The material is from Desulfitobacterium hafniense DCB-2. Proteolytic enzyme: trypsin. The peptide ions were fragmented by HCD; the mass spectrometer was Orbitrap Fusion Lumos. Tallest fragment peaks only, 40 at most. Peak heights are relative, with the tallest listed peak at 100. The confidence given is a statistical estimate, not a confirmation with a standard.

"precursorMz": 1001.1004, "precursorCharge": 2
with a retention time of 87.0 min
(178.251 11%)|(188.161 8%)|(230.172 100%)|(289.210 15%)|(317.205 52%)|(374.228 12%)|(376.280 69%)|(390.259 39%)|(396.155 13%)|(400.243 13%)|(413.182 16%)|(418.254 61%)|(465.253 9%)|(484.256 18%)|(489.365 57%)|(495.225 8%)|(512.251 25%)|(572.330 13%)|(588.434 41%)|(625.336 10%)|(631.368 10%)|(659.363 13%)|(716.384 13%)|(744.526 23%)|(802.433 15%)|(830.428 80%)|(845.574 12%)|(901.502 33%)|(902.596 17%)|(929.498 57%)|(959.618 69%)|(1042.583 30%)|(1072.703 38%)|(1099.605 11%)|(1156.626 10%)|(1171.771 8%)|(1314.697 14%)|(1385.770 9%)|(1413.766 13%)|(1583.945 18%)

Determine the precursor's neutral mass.
2000.186 Da, the result of (m/z minus 1.00728) times 2.

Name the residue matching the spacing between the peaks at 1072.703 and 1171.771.
A gap of 99.068 fits valine (V), residue mass 99.068.

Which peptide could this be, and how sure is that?
  [TMT6plex]-STPGSGNVIGGTGVVLK[TMT6plex] (0.99)

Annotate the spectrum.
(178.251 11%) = ?|(188.161 8%) = ?|(230.172 100%) = tag ion|(289.210 15%) = a1|(317.205 52%) = b1|(374.228 12%) = ?|(376.280 69%) = y1|(390.259 39%) = a2|(396.155 13%) = ?|(400.243 13%) = b2-H2O|(413.182 16%) = PGSGN internal|(418.254 61%) = b2|(465.253 9%) = ?|(484.256 18%) = ?|(489.365 57%) = y2|(495.225 8%) = ?|(512.251 25%) = PGSGNV internal|(572.330 13%) = b4|(588.434 41%) = y3|(625.336 10%) = ?|(631.368 10%) = a5|(659.363 13%) = b5|(716.384 13%) = b6|(744.526 23%) = y5|(802.433 15%) = a7|(830.428 80%) = b7|(845.574 12%) = y6|(901.502 33%) = a8|(902.596 17%) = y7|(929.498 57%) = b8|(959.618 69%) = y8|(1042.583 30%) = b9|(1072.703 38%) = y9|(1099.605 11%) = b10|(1156.626 10%) = b11|(1171.771 8%) = y10|(1314.697 14%) = b13|(1385.770 9%) = a14|(1413.766 13%) = b14|(1583.945 18%) = y15

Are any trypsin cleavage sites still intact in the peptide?
None present.

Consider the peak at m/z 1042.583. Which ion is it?
The peak at m/z 1042.583 comes from b9, that is, the first 9 residues (STPGSGNVI), charge 1+.